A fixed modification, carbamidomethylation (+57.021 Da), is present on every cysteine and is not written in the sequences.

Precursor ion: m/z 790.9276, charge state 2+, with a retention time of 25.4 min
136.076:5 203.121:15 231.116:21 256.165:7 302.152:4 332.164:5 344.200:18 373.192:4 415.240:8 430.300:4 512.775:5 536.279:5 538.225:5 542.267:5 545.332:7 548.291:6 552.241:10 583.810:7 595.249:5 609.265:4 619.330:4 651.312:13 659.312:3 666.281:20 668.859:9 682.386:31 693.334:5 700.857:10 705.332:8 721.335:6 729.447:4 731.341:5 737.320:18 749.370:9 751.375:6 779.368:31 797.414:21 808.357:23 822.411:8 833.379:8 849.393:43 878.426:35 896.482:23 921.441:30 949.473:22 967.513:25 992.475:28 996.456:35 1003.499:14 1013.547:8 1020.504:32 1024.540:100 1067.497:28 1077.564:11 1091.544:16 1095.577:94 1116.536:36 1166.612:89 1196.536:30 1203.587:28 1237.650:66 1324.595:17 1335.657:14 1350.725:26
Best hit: MVLAAAGAVDHDALVK (0.99)
Mods: none | Calculated mass: 1579.8392 Da | Backbone bonds with an ion: 12 of 15 | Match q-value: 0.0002 | Protein match: mitochondrial processing peptidase (PPAR00522_LOCUS13793, A0A7S0V6E6) | Position in protein: 240-255 | Measured neutral mass: 1579.841 Da
Peak assignments: 430.300 [y4], 545.332 [y5], 682.386 [y6], 797.414 [y7], 896.482 [y8], 967.513 [y9], 1024.540 [y10], 512.775 [y10++], 1095.577 [y11], 548.291 [y11++], 1166.612 [y12], 583.810 [y12++], 1237.650 [y13], 619.330 [y13++], 1350.725 [y14], 231.116 [b2], 344.200 [b3], 415.240 [b4], 1335.657 [b14], 1077.564 [y11-H2O], 203.121 [a2], 256.165 [int(LAA)]

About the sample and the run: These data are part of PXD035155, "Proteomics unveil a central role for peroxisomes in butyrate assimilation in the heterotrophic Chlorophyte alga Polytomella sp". Material from Polytomella sp. SAG 198.80 was analysed. Proteolysis: trypsin. Data acquired on Q Exactive HF.